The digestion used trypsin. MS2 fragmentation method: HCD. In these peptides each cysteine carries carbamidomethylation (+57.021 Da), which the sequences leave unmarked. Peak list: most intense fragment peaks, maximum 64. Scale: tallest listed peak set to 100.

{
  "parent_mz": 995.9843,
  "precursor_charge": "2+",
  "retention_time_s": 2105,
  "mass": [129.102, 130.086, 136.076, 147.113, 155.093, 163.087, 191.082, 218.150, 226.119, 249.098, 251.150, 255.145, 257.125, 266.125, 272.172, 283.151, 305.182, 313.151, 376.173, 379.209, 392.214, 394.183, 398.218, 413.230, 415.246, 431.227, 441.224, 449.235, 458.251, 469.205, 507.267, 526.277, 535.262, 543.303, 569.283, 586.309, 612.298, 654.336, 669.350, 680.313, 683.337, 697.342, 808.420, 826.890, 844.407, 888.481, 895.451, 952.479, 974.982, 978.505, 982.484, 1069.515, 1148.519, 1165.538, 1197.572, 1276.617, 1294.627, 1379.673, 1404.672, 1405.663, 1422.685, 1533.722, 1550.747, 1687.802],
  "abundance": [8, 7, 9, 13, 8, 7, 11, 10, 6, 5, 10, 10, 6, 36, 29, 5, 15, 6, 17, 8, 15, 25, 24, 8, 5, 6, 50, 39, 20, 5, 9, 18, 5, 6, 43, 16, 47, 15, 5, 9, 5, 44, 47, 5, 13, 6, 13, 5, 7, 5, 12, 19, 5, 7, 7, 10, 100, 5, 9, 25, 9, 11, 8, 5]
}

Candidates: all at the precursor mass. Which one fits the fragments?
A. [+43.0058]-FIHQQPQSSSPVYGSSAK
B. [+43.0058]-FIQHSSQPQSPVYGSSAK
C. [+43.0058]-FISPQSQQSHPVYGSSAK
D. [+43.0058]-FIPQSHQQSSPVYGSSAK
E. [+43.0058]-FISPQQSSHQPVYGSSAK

Candidate A: [+43.0058]-FIHQQPQSSSPVYGSSAK. For the b and y ions, the match counts are 22 for A, 14 for B, 11 for C, 13 for D and 11 for E.

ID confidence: 99%
Peak labels:
mz,ion
147.113,y1 +K
218.150,y2 +A
305.182,y3 +S
392.214,y4 +S
449.235,y5 +G
612.298,y6 +Y
808.420,y8 +PV
895.451,y9 +S
982.484,y10 +S
1069.515,y11 +S
535.262,y11^2+
1197.572,y12 +Q
1294.627,y13 +P
1422.685,y14 +Q
1550.747,y15 +Q
1687.802,y16 +H
844.407,y16^2+
191.082,b1 +[+43.0058]-F
441.224,b3 +IH
569.283,b4 +Q
697.342,b5 +Q
1379.673,b12
129.102,y1-H2O
130.086,y1-NH3
431.227,y5-H2O
1276.617,y13-H2O
1404.672,y14-H2O
1405.663,y14-NH3
1533.722,y15-NH3
680.313,b5-NH3
1165.538,b10-H2O
163.087,a1
413.230,a3
669.350,a5
226.119,internal QP
251.150,internal IH
257.125,internal QQ
266.125,internal HQ
313.151,internal PQS
379.209,internal IHQ
394.183,internal HQQ
507.267,internal IHQQ
136.076,immonium Y